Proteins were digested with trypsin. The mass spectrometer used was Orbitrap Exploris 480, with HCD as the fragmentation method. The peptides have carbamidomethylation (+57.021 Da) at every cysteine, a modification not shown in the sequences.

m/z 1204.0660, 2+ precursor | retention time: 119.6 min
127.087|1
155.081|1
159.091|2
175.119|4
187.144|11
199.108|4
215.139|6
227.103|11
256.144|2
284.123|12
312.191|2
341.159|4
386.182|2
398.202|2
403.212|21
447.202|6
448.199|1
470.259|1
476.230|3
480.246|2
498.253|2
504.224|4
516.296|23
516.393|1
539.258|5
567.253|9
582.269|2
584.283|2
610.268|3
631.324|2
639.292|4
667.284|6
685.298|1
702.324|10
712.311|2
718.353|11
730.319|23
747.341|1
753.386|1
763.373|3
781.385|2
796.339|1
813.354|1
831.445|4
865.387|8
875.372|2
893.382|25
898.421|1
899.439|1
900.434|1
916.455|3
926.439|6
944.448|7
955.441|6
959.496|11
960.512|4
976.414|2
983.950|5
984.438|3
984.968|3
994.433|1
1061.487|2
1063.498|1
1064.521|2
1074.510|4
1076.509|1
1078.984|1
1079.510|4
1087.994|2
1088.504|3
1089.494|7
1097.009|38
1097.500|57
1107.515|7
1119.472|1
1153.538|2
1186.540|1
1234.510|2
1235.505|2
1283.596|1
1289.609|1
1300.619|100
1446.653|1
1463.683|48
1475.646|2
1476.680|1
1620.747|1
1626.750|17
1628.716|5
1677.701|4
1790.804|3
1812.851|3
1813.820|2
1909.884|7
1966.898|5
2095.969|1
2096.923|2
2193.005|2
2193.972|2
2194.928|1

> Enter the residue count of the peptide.
The peptide is 20 residues long.

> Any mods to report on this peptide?
No.

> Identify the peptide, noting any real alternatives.
TLPEGPWYYPEDQISDLPMR, almost certain, 99%

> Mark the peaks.
int(GP-28) = 127.09 | int(GP) = 155.08 | immonium W = 159.09 | y1 = 175.12 | a2 = 187.14 | int(PE-28) = 199.11 | b2 = 215.14 | int(PE) = 227.10 | int(PEG) = 284.12 | b3 = 312.19 | int(GPW) = 341.16 | y3-17 = 386.18 | y3 = 403.21 | int(PWY) = 447.20 | a5 = 470.26 | b5-18 = 480.25 | b5 = 498.25 | int(GPWY) = 504.22 | y4 = 516.30 | int(PEGPW) = 567.25 | int(PWYY) = 610.27 | y5 = 631.32 | y6 = 718.35 | int(PEGPWY) = 730.32 | b7-18 = 763.37 | b7 = 781.39 | y7 = 831.45 | a8 = 916.46 | b8-18 = 926.44 | b8 = 944.45 | y15(2+) = 955.44 | y8 = 959.50 | y16(2+) = 983.95 | y9 = 1074.51 | y18-18(2+) = 1087.99 | y18-17(2+) = 1088.50 | b9-18 = 1089.49 | y18(2+) = 1097.01 | b9 = 1107.52 | y19(2+) = 1153.54 | b10-18 = 1186.54 | y11-17 = 1283.60 | y11 = 1300.62 | y12-17 = 1446.65 | y12 = 1463.68 | y13 = 1626.75 | y14 = 1812.85 | y15 = 1909.88 | y16 = 1966.90 | y17 = 2095.97 | y18 = 2193.01

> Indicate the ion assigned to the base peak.
The peak at m/z 1300.619 is y11: the last 11 residues (PEDQISDLPMR), charge 1+.

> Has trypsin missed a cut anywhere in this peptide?
The peptide contains none.

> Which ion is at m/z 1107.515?
The peak at m/z 1107.515 is the ion b9, which here means the first 9 residues (TLPEGPWYY), charge 1+.